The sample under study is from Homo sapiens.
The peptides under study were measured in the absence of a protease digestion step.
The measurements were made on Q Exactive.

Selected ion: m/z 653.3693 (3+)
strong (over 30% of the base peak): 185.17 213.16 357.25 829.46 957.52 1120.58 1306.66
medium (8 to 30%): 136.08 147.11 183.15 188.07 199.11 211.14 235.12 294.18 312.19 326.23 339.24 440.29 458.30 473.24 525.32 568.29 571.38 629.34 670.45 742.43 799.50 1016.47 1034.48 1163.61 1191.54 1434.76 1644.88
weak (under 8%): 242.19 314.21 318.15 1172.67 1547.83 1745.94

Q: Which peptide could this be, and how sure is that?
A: VLTPLKWYQSIRPPYP
How sure: very high, 99%
Alternative assignments: nothing close

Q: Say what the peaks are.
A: 473.24 -> y4; 629.34 -> y5; 742.43 -> y6; 829.46 -> y7; 957.52 -> y8; 1120.58 -> y9; 1306.66 -> y10; 1434.76 -> y11; 1547.83 -> y12; 1644.88 -> y13; 1745.94 -> y14; 213.16 -> b2; 314.21 -> b3; 185.17 -> a2; 183.15 -> int(PL-CO); 199.11 -> int(TP); 211.14 -> int(PL); 242.19 -> int(LK); 294.18 -> int(LTP-H2O); 312.19 -> int(LTP); 339.24 -> int(PLK); 440.29 -> int(TPLK); 525.32 -> int(PLKW); 136.08 -> imm Y

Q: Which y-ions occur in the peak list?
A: y4, y5, y6, y7, y8, y9, y10, y11, y12, y13 and y14.

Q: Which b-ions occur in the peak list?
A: b2 and b3.